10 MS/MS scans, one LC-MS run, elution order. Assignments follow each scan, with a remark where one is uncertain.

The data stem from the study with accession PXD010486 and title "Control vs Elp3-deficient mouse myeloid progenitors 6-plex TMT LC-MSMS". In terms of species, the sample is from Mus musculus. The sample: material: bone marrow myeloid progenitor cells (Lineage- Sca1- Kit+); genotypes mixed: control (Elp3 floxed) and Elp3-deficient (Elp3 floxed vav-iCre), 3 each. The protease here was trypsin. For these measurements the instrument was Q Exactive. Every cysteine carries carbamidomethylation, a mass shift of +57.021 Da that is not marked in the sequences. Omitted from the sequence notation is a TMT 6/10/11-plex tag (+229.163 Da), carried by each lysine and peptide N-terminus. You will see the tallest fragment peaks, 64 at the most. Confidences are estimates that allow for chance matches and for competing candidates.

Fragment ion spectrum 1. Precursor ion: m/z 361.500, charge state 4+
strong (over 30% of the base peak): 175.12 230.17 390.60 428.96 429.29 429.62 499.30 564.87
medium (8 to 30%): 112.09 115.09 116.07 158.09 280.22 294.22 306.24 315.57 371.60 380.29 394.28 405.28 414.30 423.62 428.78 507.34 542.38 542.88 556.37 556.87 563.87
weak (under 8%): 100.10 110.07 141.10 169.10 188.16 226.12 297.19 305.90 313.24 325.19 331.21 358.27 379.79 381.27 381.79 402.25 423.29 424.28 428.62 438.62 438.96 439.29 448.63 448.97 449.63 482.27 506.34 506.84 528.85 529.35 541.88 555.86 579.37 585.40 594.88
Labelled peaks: 175.12 y1 +R, 331.21 y3 +GV, 402.25 y4 +A, 499.30 y5 +P, 428.78 y6^2 +K, 294.22 b1^2 +K, 315.57 b2^3 +K, 371.60 b4^3 +PA, 585.40 b5^2 +G, 390.60 b5^3, 158.09 y1-NH3, 482.27 y5-NH3, 226.12 internal-PAG, 325.19 internal-PAGV, 112.09 immonium R-NH3, 230.17 cleaved tag
Candidate peptides:
* KKPAGVR [very high, 99%]
Peptide ends: one end was not made by the enzyme

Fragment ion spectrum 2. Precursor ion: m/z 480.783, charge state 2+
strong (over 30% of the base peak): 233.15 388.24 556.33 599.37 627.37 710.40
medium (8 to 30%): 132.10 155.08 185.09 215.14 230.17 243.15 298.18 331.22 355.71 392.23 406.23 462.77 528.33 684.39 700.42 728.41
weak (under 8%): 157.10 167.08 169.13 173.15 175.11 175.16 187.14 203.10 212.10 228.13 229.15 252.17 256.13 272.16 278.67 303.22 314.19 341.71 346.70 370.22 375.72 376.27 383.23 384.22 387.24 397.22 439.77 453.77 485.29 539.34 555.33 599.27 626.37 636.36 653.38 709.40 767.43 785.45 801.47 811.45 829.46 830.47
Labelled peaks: 132.10 y1 +L, 233.15 y2 +T, 331.22 b1 +T, 388.24 b2 +G, 485.29 b3 +P, 556.33 b4 +A, 627.37 b5 +A, 728.41 b6 +T, 829.46 b7 +T, 215.14 y2-H2O, 710.40 b6-H2O, 811.45 b7-H2O, 303.22 a1, 528.33 a4, 599.37 a5, 700.42 a6, 801.47 a7, 155.08 internal-GP, 175.11 internal-TT-CO, 185.09 internal-TT-H2O, 203.10 internal-TT, 230.17 cleaved tag
Candidate peptides:
* TGPAATTL [very high, 99%]
Peptide ends: one end was not made by the enzyme

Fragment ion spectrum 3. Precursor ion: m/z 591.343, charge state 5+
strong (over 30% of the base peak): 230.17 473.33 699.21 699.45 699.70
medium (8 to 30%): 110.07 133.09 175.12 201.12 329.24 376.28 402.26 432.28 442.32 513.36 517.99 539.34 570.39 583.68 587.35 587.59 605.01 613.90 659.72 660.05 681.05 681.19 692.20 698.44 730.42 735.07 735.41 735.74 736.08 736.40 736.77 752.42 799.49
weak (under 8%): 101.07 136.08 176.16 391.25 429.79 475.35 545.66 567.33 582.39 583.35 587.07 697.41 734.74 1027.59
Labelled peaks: none made
Candidate peptides: unknown

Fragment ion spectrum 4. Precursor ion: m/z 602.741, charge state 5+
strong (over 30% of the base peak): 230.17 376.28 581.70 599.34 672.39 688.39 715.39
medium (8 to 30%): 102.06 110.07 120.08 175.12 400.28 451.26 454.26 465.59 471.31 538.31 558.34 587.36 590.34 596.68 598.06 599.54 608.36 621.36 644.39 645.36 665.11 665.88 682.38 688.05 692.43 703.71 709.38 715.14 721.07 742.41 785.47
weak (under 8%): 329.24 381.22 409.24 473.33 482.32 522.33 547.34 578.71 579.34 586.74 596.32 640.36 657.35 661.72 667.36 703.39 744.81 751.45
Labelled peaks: 376.28 y1 +K, 640.36 y6^2, 465.59 y7^3 +D, 709.38 y11^3, 742.41 y12^3 +V, 329.24 b1 +V, 400.28 b2 +A, 471.31 b3 +A, 558.34 b4 +S, 672.39 b5 +N, 785.47 b6 +I, 608.36 y6-CH4SO^2, 644.39 a5, 599.34 parent-NH3^5, 110.07 immonium H, 120.08 immonium F, 230.17 cleaved tag, 599.54 parent-NH3^5 isotope
Candidate peptides:
* VAASNIVQMKDDHDKM[+15.9949]FK [low, 55%]
* VAASNIVQMKDDH[+15.9949]DKMFK [very low, 10%]
* VAASNIVQM[+15.9949]KDDHDKMFK [very low, 10%]
Localization is not certain.

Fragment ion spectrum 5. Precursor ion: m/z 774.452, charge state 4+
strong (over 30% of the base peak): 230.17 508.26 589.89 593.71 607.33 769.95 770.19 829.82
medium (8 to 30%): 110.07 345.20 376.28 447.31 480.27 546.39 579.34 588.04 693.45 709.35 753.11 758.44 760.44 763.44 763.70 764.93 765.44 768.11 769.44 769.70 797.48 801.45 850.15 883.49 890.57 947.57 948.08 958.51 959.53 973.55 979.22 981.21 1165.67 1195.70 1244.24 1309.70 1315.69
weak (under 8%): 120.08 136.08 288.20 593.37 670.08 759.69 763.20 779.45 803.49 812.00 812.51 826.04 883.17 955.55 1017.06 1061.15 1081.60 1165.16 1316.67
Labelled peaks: 376.28 y1 +K, 447.31 y2 +A, 546.39 y3 +V, 693.45 y4 +F, 589.89 y6^2 +KQ, 826.04 y8^2 +KD, 593.71 y9^3 +Q, 947.57 y10^2 +D, 1061.15 y12^2 +NL, 1195.70 y15^2 +PTA, 797.48 y15^3, 1244.24 y16^2 +P, 829.82 y16^3, 345.20 b1 +D, 508.26 b2 +Y, 607.33 b3 +V, 1315.69 b10, 958.51 b13^2 +QKD, 758.44 b14^3 +K, 850.15 b16^3 +QF, 883.17 b17^3 +V, 480.27 a2, 579.34 a3, 769.70 parent-H2O^4, 769.95 parent-NH3^4, 120.08 immonium F, 136.08 immonium Y, 230.17 cleaved tag, 770.19 parent-NH3^4 isotope
Candidate peptides:
* DYVPPTANLDQKDKQFVAK as its M+1 isotope [very high, 99%]

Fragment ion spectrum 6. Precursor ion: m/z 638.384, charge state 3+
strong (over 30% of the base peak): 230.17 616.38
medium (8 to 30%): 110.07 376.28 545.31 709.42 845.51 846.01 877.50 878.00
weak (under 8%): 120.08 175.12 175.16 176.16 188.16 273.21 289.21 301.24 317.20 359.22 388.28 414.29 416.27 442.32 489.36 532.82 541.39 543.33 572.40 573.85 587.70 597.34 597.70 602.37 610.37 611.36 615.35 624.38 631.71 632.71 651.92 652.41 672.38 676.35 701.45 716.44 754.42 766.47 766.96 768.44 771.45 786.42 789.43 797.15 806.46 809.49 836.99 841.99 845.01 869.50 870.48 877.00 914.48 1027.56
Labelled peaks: 376.28 y1 +K, 489.36 y2 +I, 317.20 b1 +S, 416.27 b2 +V, 545.31 b3 +E, 676.35 b4 +M, 789.43 b5 +L, 573.85 b6^2 +K, 768.44 b9^2 +EM[+15.9949]I, 572.40 y3-CH4SO, 701.45 y4-CH4SO, 289.21 a1, 388.28 a2, 616.38 parent-CH4SO^3, 631.71 parent-H2O^3, 230.17 cleaved tag
Candidate peptides:
* SVEMLKEM[+15.9949]IK as its M+2 isotope [high, 90%]

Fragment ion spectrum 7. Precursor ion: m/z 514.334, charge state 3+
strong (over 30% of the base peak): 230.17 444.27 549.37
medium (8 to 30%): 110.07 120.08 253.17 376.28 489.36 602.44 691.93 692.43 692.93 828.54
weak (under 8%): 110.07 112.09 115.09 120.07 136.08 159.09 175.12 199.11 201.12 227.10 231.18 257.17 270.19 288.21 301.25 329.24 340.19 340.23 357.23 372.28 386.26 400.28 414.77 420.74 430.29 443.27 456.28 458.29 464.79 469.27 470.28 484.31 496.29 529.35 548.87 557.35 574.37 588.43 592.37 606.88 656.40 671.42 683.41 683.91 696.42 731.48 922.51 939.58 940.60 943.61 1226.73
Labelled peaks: 376.28 y1 +K, 489.36 y2 +L, 602.44 y3 +L, 828.54 y5 +PQ[+0.9840], 414.77 y5^2, 549.37 y7^2 +IR, 606.88 y8^2 +D, 329.24 b1 +V, 444.27 b2 +D, 557.35 b3 +I, 357.23 b4^2 +R, 470.28 b6^2 +PQ[+0.9840], 484.31 y6-NH3^2, 696.42 b4-NH3, 922.51 b6-NH3, 301.25 a1, 529.35 a3, 227.10 internal-PQ[+0.9840], 270.19 internal-IR, 340.19 internal-PQ[+0.9840]L, 496.29 internal-IRPQ[+0.9840], 230.17 cleaved tag
Candidate peptides:
* VDIRPQ[+0.9840]LLK [very high, 98%]

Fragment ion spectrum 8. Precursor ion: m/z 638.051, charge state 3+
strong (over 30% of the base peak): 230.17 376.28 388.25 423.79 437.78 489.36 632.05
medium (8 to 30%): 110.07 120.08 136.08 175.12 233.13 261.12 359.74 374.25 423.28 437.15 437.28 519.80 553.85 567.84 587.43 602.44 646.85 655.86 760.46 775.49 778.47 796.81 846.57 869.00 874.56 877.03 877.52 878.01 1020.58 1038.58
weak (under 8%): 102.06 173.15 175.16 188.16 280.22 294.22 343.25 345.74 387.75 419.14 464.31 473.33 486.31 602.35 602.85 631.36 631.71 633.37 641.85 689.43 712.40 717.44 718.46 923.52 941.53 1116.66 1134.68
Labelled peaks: none made
Candidate peptides: no peptide assigned

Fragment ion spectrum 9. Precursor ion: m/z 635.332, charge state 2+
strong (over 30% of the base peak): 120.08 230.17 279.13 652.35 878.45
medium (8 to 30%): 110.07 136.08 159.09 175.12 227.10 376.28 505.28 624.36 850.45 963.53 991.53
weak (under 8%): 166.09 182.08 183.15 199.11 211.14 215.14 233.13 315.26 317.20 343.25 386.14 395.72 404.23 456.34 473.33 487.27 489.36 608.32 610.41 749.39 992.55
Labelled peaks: 182.08 y1 +Y, 279.13 y2 +P, 317.20 b1 +S, 404.23 b2 +S, 505.28 b3 +T, 652.35 b4 +F, 878.45 b6 +PE, 991.53 b7 +L, 487.27 b3-H2O, 624.36 a4, 850.45 a6, 963.53 a7, 183.15 internal-LP-CO, 199.11 internal-PE-CO, 211.14 internal-LP, 227.10 internal-PE, 120.08 immonium F, 136.08 immonium Y, 230.17 cleaved tag
Candidate peptides:
* SSTFPELPY [very high, 99%]
Peptide ends: one end was not made by the enzyme

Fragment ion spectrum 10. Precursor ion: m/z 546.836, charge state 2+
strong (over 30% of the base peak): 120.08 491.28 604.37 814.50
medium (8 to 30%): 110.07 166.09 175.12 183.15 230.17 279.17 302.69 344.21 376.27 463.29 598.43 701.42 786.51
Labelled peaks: 166.09 y1 +F, 279.17 y2 +L, 344.21 b1 +N, 491.28 b2 +F, 604.37 b3 +L, 701.42 b4 +P, 814.50 b5 +I, 463.29 a2, 786.51 a5, 120.08 immonium F, 230.17 cleaved tag
Candidate peptides:
* NFLPILF [very high, 99%]
Peptide ends: one end was not made by the enzyme